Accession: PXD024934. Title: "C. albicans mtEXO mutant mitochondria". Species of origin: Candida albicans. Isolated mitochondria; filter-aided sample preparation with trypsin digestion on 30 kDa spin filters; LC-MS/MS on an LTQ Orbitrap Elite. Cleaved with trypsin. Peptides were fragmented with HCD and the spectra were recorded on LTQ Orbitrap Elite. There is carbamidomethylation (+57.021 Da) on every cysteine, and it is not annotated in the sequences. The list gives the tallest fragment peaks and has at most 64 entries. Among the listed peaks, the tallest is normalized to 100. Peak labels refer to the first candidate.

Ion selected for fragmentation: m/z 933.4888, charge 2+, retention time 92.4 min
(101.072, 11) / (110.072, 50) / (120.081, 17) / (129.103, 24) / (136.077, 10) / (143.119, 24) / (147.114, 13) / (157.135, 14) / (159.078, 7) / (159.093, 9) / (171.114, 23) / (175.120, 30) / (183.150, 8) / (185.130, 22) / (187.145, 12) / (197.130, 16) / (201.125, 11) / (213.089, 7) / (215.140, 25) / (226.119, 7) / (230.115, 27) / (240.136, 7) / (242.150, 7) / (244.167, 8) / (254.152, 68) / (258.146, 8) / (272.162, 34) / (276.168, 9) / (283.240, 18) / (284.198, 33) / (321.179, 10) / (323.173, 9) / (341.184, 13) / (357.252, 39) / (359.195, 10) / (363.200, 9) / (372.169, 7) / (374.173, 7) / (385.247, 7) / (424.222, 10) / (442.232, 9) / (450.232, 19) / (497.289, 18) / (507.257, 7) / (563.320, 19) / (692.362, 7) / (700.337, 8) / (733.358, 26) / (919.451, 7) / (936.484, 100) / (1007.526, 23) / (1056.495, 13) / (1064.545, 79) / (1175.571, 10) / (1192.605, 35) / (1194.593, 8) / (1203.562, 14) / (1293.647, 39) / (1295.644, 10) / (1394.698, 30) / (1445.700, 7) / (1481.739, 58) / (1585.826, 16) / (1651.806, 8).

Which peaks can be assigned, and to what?
| m/z | ion |
|---|---|
| 175.120 | y1+ |
| 276.168 | y2+ |
| 363.200 | y3+ |
| 450.232 | y4+ |
| 563.320 | y5+ |
| 692.362 | y6+ |
| 936.484 | y8+ |
| 1007.526 | y9+ |
| 1064.545 | y10+ |
| 1192.605 | y11+ |
| 1293.647 | y12+ |
| 1394.698 | y13+ |
| 1481.739 | y14+ |
| 215.140 | b2+ |
| 272.162 | b3+ |
| 385.247 | b4+ |
| 919.451 | y8-NH3+ |
| 1175.571 | y11-NH3+ |
| 197.130 | b2-H2O+ |
| 254.152 | b3-H2O+ |
| 187.145 | a2+ |
| 244.167 | a3+ |
| 357.252 | a4+ |
| 143.119 | int. GI-CO |
| 159.078 | int. TG |
| 171.114 | int. GI |
| 201.125 | int. IS |
| 226.119 | int. GAP |
| 230.115 | int. TQ |
| 240.136 | int. GIS-H2O |
| 258.146 | int. GIS |
| 359.195 | int. TGIS |
| 374.173 | int. PFE |
| 101.072 | Q immonium |
| 120.081 | F immonium |

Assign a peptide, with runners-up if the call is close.
* LTGISTTQGAPFELSSTR	0.99

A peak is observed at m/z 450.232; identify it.
m/z 450.232 is labelled y4+, which refers to the last 4 residues (SSTR), charge 1+.

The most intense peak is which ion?
Peak m/z 936.484 -> y8+: the last 8 residues (PFELSSTR), charge 1+.

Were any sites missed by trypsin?
No site was missed.